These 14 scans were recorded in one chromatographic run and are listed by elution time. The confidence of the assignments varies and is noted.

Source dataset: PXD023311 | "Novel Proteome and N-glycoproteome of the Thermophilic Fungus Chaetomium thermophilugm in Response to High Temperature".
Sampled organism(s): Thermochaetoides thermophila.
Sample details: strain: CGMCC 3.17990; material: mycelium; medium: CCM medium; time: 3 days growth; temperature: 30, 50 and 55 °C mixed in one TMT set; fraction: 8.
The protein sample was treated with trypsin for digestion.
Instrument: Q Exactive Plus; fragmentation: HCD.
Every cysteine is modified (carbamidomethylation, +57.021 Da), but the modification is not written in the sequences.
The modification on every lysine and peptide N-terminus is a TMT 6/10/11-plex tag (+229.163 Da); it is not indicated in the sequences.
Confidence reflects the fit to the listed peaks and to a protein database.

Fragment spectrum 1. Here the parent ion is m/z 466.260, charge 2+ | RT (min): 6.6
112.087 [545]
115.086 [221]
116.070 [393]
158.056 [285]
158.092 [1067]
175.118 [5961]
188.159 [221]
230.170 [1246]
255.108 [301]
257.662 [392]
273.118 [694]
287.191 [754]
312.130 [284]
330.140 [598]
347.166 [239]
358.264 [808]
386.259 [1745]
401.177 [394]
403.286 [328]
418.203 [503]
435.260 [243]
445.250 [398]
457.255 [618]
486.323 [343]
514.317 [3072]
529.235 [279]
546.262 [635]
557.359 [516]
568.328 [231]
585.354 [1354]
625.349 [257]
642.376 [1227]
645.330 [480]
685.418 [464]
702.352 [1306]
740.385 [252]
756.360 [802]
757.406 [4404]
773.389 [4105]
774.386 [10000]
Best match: GVQAGDR (near certain)
Peaks accounted for: 112.087 (Imm-R-NH3); 158.092 (y1-NH3); 175.118 (y1); 230.170 (tag ion); 273.118 (y2-NH3); 287.191 (b1); 330.140 (y3-NH3); 347.166 (y3); 358.264 (a2); 386.259 (b2); 401.177 (y4-NH3); 418.203 (y4); 457.255 (precursor-H2O++); 486.323 (a3); 514.317 (b3); 529.235 (y5-NH3); 546.262 (y5); 557.359 (a4); 568.328 (b4-NH3); 585.354 (b4); 625.349 (b5-NH3); 642.376 (b5); 645.330 (y6); 757.406 (b6)

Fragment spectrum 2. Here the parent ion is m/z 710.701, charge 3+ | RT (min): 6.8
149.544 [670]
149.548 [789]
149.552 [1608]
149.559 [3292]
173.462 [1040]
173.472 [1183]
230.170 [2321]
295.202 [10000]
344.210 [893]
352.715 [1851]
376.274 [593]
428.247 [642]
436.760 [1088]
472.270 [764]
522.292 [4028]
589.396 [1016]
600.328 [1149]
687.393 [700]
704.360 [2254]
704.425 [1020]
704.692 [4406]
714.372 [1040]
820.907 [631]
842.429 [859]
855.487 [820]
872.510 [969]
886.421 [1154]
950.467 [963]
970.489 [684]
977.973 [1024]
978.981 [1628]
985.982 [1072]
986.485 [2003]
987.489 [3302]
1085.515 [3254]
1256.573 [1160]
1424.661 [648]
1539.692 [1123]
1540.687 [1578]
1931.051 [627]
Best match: NQQNQQDGNPAN(deam)GRK at M+2 (very likely)
Peaks accounted for: 230.170 (tag ion); 295.202 (y3++); 344.210 (b1); 352.715 (y4++); 376.274 (y1); 428.247 (y6-NH3++); 436.760 (y6++); 472.270 (b2); 522.292 (y8++); 589.396 (y3); 600.328 (b3); 687.393 (y4-NH3); 704.360 (precursor-NH3+++); 704.425 (y4); 704.692 (precursor-NH3+++ isotope); 714.372 (b4); 842.429 (b5); 855.487 (y6-NH3); 872.510 (y6); 970.489 (b6); 1085.515 (b7); 1256.573 (b9); 1424.661 (b11); 1539.692 (b12); 1540.687 (b12 isotope)

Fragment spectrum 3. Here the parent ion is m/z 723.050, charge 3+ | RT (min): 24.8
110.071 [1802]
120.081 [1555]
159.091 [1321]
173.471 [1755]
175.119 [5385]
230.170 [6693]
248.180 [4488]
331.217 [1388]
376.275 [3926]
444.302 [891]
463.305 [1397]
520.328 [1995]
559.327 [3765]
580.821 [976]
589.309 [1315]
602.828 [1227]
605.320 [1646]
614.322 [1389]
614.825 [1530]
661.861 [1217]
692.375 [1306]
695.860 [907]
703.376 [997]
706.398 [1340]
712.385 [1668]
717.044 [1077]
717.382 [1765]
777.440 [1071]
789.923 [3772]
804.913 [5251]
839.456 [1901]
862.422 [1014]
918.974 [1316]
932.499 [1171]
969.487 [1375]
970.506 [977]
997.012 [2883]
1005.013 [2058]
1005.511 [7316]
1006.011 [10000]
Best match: TIDFAGQ(deam)KEEVWER (near certain)
Peaks accounted for: 120.081 (Imm-F); 159.091 (Imm-W); 175.119 (y1); 230.170 (tag ion); 331.217 (b1); 444.302 (b2); 559.327 (b3); 589.309 (y4); 602.828 (y7++); 695.860 (y9++); 706.398 (b4); 717.044 (precursor-H2O+++); 717.382 (precursor-NH3+++); 777.440 (b5); 789.923 (b10++); 804.913 (y11++); 839.456 (b11++); 862.422 (y12++); 918.974 (y13++); 932.499 (b12++); 997.012 (b13++)

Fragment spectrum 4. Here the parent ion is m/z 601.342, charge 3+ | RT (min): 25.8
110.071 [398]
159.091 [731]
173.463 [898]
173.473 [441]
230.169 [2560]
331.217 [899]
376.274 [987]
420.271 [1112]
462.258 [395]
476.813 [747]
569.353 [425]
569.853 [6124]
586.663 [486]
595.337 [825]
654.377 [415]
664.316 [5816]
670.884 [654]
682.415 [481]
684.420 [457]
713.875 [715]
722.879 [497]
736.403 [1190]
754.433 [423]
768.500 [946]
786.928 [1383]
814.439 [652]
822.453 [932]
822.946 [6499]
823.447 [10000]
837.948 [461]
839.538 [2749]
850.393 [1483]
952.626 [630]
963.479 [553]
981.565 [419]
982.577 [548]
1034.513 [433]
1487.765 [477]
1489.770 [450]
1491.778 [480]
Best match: TMSGRIIEMRK, carrying a sodium ion in place of a proton (+21.982 Da) at an undetermined site (toss-up)
Peaks accounted for: 230.169 (tag ion); 331.217 (b1); 376.274 (y1); 462.258 (b2); 595.337 (precursor-H2O+++); 670.884 (y9++); 713.875 (b10++); 736.403 (y10++); 814.439 (y4)

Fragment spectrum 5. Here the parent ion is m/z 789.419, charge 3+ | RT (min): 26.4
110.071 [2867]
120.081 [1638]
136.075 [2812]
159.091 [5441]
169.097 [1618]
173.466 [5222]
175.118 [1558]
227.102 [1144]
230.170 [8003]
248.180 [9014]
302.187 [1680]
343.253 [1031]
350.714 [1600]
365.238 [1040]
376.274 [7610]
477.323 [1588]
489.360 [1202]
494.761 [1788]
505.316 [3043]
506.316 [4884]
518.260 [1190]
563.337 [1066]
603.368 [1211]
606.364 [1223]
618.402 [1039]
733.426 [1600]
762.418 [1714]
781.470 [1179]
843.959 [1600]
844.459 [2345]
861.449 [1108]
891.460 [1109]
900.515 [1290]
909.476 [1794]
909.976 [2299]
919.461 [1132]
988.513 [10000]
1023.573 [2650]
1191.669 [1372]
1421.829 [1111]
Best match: IYPPPPEPAWPEEQEK at M+1 (near certain)
Peaks accounted for: 136.075 (Imm-Y); 159.091 (Imm-W); 169.097 (int(PA)); 227.102 (int(PE)); 230.170 (tag ion); 343.253 (b1); 376.274 (y1); 494.761 (y6++); 505.316 (y2); 506.316 (b2); 518.260 (int(PPPPE)); 603.368 (b3); 762.418 (y4); 891.460 (y5); 988.513 (y6); 1023.573 (b7); 1191.669 (b9)

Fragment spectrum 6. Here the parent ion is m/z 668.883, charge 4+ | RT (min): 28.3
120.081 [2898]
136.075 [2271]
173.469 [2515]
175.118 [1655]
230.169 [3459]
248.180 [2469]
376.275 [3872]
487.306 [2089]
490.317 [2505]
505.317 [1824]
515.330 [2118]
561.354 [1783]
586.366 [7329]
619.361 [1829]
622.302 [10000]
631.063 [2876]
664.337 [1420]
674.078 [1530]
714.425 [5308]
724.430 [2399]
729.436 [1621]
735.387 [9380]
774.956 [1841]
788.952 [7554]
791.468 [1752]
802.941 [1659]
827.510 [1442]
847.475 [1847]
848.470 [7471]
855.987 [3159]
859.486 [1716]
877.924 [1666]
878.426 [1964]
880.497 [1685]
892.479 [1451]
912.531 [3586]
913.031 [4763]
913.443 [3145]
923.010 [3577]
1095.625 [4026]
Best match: YNDLLLEKEPGNLQAINLR at M+1 (near certain)
Peaks accounted for: 136.075 (Imm-Y); 175.118 (y1); 230.169 (tag ion); 487.306 (int(EK)); 515.330 (y4); 586.366 (y5); 622.302 (b3); 714.425 (y6); 724.430 (b8++); 729.436 (int(LEKE)); 735.387 (b4); 788.952 (b9++); 791.468 (y12++); 827.510 (y7); 847.475 (y13-NH3++); 848.470 (b5); 855.987 (y13++); 912.531 (y14++); 913.031 (y14++ isotope); 923.010 (b12++); 1095.625 (y10)

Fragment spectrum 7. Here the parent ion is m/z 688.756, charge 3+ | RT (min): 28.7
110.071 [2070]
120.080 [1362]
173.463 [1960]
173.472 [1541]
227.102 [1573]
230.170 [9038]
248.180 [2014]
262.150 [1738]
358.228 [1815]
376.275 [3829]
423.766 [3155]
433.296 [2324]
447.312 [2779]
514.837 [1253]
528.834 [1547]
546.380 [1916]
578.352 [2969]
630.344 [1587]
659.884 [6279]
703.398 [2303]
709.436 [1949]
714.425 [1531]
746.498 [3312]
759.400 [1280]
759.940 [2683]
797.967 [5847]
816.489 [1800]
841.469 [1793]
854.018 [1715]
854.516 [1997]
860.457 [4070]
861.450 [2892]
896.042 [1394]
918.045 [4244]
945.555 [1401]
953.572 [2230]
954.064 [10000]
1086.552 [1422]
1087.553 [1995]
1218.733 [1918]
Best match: not identified

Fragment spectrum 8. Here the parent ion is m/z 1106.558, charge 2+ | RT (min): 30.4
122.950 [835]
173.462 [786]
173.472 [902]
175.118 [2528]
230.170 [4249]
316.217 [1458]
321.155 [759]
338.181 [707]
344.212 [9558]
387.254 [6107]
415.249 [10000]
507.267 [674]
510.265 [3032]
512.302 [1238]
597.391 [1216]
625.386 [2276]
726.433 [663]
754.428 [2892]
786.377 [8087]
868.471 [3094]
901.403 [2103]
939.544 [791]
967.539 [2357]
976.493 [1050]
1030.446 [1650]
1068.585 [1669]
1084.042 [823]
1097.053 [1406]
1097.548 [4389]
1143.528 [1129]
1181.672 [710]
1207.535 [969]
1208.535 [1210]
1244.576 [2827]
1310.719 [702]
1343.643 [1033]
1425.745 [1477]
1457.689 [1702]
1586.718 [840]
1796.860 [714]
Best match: NAPIENVTIEDFEATYR at M+1 (near certain)
Peaks accounted for: 175.118 (y1); 230.170 (tag ion); 316.217 (a1); 321.155 (y2-NH3); 338.181 (y2); 344.212 (b1); 387.254 (a2); 415.249 (b2); 510.265 (y4); 512.302 (b3); 597.391 (a4); 625.386 (b4); 726.433 (a5); 754.428 (b5); 786.377 (y6); 868.471 (b6); 901.403 (y7); 939.544 (a7); 967.539 (b7); 1030.446 (y8); 1068.585 (b8); 1097.053 (precursor-H2O++); 1097.548 (precursor-NH3++); 1143.528 (y9); 1181.672 (b9); 1244.576 (y10); 1310.719 (b10); 1343.643 (y11); 1425.745 (b11); 1457.689 (y12); 1586.718 (y13); 1796.860 (y15)

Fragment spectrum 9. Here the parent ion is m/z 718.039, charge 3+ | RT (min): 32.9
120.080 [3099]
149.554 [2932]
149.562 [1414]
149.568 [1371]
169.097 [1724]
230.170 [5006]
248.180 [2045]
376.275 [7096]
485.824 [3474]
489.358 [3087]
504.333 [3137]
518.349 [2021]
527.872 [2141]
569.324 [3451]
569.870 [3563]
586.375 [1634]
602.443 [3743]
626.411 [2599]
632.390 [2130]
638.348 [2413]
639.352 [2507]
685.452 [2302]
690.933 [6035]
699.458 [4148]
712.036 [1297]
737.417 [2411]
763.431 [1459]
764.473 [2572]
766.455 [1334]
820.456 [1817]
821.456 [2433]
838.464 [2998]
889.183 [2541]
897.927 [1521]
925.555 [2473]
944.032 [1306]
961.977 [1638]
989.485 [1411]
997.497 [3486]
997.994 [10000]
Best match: GFGFVTLASEEMQQK with a sodium ion in place of a proton (+21.982 Da); the site is not settled (very likely)
Peaks accounted for: 120.080 (Imm-F); 230.170 (tag ion); 376.275 (y1); 504.333 (y2); 632.390 (y3); 638.348 (b4); 712.036 (precursor-H2O+++); 737.417 (b5); 763.431 (y4); 820.456 (b6-H2O); 838.464 (b6)

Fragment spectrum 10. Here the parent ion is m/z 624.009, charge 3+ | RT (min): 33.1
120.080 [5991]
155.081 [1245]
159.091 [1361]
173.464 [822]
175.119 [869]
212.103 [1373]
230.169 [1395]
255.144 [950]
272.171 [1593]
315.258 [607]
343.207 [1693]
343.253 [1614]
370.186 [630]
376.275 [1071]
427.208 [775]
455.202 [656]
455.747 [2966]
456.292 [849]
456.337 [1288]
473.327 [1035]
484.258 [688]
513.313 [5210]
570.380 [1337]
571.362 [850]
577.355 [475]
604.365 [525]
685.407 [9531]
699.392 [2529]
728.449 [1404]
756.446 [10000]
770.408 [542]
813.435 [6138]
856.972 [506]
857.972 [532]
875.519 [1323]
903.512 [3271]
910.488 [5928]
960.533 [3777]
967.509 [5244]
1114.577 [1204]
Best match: ILNN(deam)AFGPGGWGLAPR (likely); or ILN(deam)NAFGPGGWGLAPR (long shot)
The peaks do not settle the modification site.
Peaks accounted for for the leading candidate: 120.080 (Imm-F); 155.081 (int(GP)); 159.091 (Imm-W); 175.119 (y1); 212.103 (int(GPG)); 230.169 (tag ion); 255.144 (y2-NH3); 272.171 (y2); 315.258 (a1); 343.207 (y3); 343.253 (b1); 455.202 (int(PGGWG)); 455.747 (y9++); 456.292 (y4); 456.337 (b2); 484.258 (y10++); 513.313 (y5); 570.380 (b3); 685.407 (b4); 699.392 (y6); 728.449 (a5); 756.446 (b5); 813.435 (y8); 875.519 (a6); 903.512 (b6); 910.488 (y9); 960.533 (b7); 967.509 (y10); 1114.577 (y11)

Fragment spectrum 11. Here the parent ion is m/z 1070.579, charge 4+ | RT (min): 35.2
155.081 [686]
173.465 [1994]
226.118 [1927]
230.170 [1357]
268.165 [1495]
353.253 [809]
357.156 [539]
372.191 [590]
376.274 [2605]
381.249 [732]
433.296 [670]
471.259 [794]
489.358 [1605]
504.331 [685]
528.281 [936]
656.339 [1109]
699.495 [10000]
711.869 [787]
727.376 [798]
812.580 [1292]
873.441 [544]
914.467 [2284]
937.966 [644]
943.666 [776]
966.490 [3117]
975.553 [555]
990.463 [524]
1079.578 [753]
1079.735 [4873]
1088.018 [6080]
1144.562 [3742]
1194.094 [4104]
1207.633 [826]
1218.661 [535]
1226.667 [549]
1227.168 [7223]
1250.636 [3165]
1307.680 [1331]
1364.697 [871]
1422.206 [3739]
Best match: YWFSEGGPLRPPEEGGADIVIIDDPQMPGLIPLIK at M+1 (very likely)
Peaks accounted for: 155.081 (int(GP)); 226.118 (int(PQ)); 230.170 (tag ion); 268.165 (int(GPL)); 357.156 (int(PQM)); 376.274 (y1); 381.249 (int(PGLI)); 489.358 (y2); 699.495 (y4); 711.869 (b10++); 812.580 (y5); 873.441 (b13++); 937.966 (b14++); 1079.735 (y8); 1088.018 (b18++); 1144.562 (b19++); 1194.094 (b20++); 1250.636 (b21++); 1364.697 (b23++); 1422.206 (b24++)

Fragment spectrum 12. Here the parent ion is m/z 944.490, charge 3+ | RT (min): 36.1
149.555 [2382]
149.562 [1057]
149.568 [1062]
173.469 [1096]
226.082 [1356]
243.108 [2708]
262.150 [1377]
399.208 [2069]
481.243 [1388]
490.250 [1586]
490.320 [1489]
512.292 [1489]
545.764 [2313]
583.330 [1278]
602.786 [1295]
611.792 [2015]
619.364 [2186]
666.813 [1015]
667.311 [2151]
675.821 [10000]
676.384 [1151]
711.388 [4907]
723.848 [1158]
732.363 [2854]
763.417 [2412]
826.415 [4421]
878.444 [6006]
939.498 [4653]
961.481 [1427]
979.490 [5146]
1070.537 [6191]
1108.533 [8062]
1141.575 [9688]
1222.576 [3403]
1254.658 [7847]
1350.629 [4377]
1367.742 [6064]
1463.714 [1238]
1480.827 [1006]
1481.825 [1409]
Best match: LFEGSDTENQIILAMLDQALHSR at M+1 (near certain)
Peaks accounted for: 243.108 (int(NQ)); 262.150 (y2); 399.208 (y3); 490.320 (b2); 512.292 (y4); 583.330 (y5); 619.364 (b3); 676.384 (b4); 711.388 (y6); 763.417 (b5); 826.415 (y7); 878.444 (b6); 939.498 (y8); 961.481 (b7-H2O); 979.490 (b7); 1070.537 (y9); 1108.533 (b8); 1141.575 (y10); 1222.576 (b9); 1254.658 (y11); 1350.629 (b10); 1367.742 (y12); 1463.714 (b11); 1480.827 (y13); 1481.825 (y13 isotope)

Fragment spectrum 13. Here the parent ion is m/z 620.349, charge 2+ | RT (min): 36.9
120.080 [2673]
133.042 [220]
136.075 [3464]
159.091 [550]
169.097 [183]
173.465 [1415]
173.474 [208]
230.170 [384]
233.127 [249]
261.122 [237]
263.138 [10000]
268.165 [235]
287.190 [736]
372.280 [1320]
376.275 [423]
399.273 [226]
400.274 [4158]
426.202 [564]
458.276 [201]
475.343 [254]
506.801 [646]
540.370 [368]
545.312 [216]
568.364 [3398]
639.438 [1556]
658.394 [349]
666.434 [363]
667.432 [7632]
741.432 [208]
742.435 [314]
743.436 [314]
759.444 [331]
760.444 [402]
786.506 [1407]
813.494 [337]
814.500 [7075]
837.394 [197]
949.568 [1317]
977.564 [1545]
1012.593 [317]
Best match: GIPAVFYPF (near certain)
Peaks accounted for: 120.080 (Imm-F); 136.075 (Imm-Y); 169.097 (int(PA)); 230.170 (tag ion); 233.127 (int(YP-CO)); 261.122 (int(YP)); 263.138 (y2); 268.165 (int(PAV)); 287.190 (b1); 372.280 (a2); 400.274 (b2); 426.202 (y3); 540.370 (a4); 568.364 (b4); 639.438 (a5); 667.432 (b5); 786.506 (a6); 814.500 (b6); 949.568 (a7); 977.564 (b7)

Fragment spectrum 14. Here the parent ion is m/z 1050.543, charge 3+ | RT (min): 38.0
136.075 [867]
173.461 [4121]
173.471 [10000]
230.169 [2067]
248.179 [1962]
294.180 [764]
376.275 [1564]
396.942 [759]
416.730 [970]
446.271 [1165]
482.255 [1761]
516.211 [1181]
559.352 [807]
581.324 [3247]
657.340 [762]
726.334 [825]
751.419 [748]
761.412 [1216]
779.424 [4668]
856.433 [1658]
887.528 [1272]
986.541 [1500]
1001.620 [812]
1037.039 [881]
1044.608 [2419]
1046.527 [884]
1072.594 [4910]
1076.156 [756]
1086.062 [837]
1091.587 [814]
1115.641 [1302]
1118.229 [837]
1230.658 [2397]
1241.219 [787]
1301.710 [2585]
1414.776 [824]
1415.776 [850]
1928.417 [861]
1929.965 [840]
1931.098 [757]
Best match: HDVPTPPVPATM(ox)DMLADDLNTLLTGLR at M+1 (toss-up); or HDVPTPPVPATMDM(ox)LADDLNTLLTGLR at M+1 (long shot)
The peaks do not settle the modification site.
Peaks accounted for for the leading candidate: 230.169 (tag ion); 294.180 (int(PPV)); 446.271 (y4); 482.255 (b2); 559.352 (y5); 581.324 (b3); 761.412 (b5-H2O); 779.424 (b5); 887.528 (y8); 1072.594 (b8); 1115.641 (y10); 1230.658 (y11); 1301.710 (y12); 1414.776 (y13); 1415.776 (y13 isotope)